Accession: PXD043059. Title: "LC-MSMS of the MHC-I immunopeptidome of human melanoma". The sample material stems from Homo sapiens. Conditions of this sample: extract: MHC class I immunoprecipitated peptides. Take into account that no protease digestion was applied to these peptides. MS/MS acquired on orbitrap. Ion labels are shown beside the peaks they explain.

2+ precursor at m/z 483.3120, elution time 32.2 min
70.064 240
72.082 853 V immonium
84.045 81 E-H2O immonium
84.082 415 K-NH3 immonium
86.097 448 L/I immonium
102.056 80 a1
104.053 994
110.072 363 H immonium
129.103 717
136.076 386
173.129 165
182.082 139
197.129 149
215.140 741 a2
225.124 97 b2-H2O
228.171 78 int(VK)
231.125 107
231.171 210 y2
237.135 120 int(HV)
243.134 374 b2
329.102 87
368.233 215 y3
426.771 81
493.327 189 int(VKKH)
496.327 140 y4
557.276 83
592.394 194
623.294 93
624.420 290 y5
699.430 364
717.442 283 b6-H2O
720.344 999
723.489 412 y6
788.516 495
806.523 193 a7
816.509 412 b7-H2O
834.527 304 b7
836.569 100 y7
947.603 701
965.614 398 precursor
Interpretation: ELVKKHVL, probability 99%
Chemical formula: C45H80N12O11
Intensity explained: 53%
Cleavages seen: 7 of 7
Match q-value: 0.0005
Protein match: Reticulon-3 (RTN3, O95197)
Protein's organism: Homo sapiens
Order not fixed by the main ion series: none